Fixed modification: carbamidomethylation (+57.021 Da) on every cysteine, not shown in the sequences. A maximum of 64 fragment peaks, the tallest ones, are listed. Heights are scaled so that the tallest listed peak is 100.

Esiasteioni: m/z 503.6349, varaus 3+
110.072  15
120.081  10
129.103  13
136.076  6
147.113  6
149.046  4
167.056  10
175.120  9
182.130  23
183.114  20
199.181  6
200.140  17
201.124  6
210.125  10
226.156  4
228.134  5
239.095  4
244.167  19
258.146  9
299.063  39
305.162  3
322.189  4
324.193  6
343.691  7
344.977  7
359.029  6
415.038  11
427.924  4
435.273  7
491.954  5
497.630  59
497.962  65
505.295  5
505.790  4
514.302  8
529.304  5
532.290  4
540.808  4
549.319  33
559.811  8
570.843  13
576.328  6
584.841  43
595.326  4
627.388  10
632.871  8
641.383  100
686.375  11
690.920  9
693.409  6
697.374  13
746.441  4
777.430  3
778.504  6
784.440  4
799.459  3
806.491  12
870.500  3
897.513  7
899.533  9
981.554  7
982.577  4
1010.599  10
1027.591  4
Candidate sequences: {"QVLAARAIHNIFR": 0.99}
Mods: none | Formula: C68H113N23O16 | Theoretical neutral mass: 1507.8736 Da | Precursor error: +6.2 ppm | Intensity explained: 60% | Organism: Homo sapiens | Stretches of unproven order: A4-R6
Peak annotations: 641.383 (y(11)++) | 497.962 (precursor-NH3+++) | 497.630 (precursor-H2O+++) | 584.841 (y(10)++) | 549.319 (y(4)) | 200.140 (a(2)) | 110.072 (immonium H) | 806.491 (b(8)-NH3) | 686.375 (y(5)) | 120.081 (immonium F) | 210.125 (b(2)-H2O) | 175.120 (y(1)) | 690.920 (y(12)++) | 632.871 (y(11)-NH3++) | 343.691 (y(5)++) | 435.273 (y(3)) | 324.193 (b(3)-NH3) | 576.328 (y(10)-NH3++) | 693.409 (b(7)-NH3) | 529.304 (b(10)-NH3++) | 505.295 (y(8)-NH3++) | 228.134 (b(2)) | 322.189 (y(2)) | 427.924 (y(11)+++) | 540.808 (y(9)-NH3++) | 532.290 (y(4)-NH3) | 870.500 (y(7)) | 305.162 (y(2)-NH3) | 799.459 (y(6))

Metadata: Species of origin: Homo sapiens. Cleavage enzyme: trypsin. The fragments were produced by HCD.